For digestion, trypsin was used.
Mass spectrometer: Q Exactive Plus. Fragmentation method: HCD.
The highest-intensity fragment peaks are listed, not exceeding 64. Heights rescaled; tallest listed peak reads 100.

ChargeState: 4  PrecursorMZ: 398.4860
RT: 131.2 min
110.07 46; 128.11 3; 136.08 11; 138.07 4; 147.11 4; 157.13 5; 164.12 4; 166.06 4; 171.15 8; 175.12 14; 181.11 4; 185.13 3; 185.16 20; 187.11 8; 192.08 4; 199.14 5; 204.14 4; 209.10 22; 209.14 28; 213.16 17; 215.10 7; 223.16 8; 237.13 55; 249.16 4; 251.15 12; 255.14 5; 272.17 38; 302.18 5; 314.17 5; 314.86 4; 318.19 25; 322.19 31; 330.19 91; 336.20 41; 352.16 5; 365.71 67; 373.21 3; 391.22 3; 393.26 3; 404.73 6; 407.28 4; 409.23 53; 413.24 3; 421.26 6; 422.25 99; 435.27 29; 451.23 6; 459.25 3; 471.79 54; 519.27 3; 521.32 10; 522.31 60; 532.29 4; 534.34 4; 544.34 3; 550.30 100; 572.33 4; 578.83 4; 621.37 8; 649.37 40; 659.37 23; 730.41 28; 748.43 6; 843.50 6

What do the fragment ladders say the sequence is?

A precursor at m/z 398.4860 with charge 4+ means a neutral mass of 1589.915 Da.

y series read C-terminus first; origin at water plus a proton (19.018):
y1 175.12: +156.10 = R
y2 272.17: +97.05 = P
y3 409.23: +137.06 = H
y4 522.31: +113.08 = L/I
y5 659.37: +137.06 = H
y6 730.41: +71.04 = A
y7 843.50: +113.09 = L/I
From: last y ion; to: whole peptide (MH+); difference: 747.42 = unidentified residues

b ladder, starting at 1.007 for a proton, read from the N-terminus:
b2 237.13: +236.12 = a gap that fits H + V (order open)
b3 336.20: +99.07 = V
b4 435.27: +99.07 = V
b5 550.30: +115.03 = D
b6 649.37: +99.07 = V
b7 748.43: +99.06 = V

Reading, N- to C-terminus: (236.12 Da)VVDVVLAHLHPR (unresolved stretches are given as masses). Mass does not tell L from I, so L stands for either.

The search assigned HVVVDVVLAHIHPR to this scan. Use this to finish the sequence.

236.12 = HV (calculated 236.127)
Total: 1589.915 Da calculated, 1589.915 Da from the precursor.

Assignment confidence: confident, 99%
Fragment matches: {"175.12": "y(1)", "272.17": "y(2)", "409.23": "y(3)", "522.31": "y(4)", "659.37": "y(5)", "330.19": "y(5) 2+", "730.41": "y(6)", "365.71": "y(6) 2+", "843.50": "y(7)", "422.25": "y(7) 2+", "471.79": "y(8) 2+", "314.86": "y(8) 3+", "521.32": "y(9) 2+", "578.83": "y(10) 2+", "237.13": "b(2)", "336.20": "b(3)", "435.27": "b(4)", "550.30": "b(5)", "649.37": "b(6)", "748.43": "b(7)", "255.14": "y(2)-NH3", "391.22": "y(3)-H2O", "318.19": "b(3)-H2O", "532.29": "b(5)-H2O", "209.14": "a(2)", "407.28": "a(4)", "621.37": "a(6)", "157.13": "int LA-CO", "171.15": "int VV-CO", "181.11": "int AH-CO", "185.13": "int LA", "185.16": "int VL-CO", "187.11": "int VD-CO", "199.14": "int VV", "209.10": "int AH", "213.16": "int VL", "215.10": "int VD", "223.16": "int HI-CO", "251.15": "int HI", "314.17": "int VVD", "322.19": "int LAH", "413.24": "int VVVD", "421.26": "int VLAH", "459.25": "int AHIH", "110.07": "imm. H"}